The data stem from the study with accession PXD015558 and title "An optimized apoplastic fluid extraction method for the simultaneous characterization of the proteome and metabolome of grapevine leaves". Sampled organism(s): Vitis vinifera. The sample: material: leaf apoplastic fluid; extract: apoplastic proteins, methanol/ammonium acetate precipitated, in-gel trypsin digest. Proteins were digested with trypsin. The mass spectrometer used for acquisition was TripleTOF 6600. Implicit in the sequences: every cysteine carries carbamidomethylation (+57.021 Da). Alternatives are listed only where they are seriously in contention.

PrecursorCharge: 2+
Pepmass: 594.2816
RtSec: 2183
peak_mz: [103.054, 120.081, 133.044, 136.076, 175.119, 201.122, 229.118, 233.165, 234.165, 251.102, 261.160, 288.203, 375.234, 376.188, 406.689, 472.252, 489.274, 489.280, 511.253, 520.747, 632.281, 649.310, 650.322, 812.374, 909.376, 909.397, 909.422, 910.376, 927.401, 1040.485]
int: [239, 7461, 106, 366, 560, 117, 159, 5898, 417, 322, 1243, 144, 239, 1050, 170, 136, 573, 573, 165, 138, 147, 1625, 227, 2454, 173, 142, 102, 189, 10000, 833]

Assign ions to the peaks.
y1 at 175.119 | y2 at 288.203 | y3 at 375.234 | y4 at 489.280 | y5 at 649.310 | y6 at 812.374 | y6++ at 406.689 | y7 at 927.401 | y8 at 1040.485 | y8++ at 520.747 | b2 at 261.160 | b3 at 376.188 | y4-NH3 at 472.252 | y5-NH3 at 632.281 | y7-H2O at 909.397 | y7-NH3 at 910.376 | a2 at 233.165 | int. SL at 201.122 | int. LD at 229.118 | imm(F) at 120.081 | imm(C(cam)) at 133.044 | imm(Y) at 136.076 | a2 13C at 234.165 | y5 13C at 650.322

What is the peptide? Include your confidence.
FLDYCNSLR, near certain, 99%

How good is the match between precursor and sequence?
Theoretical m/z 594.2793; mass error +3.8 ppm.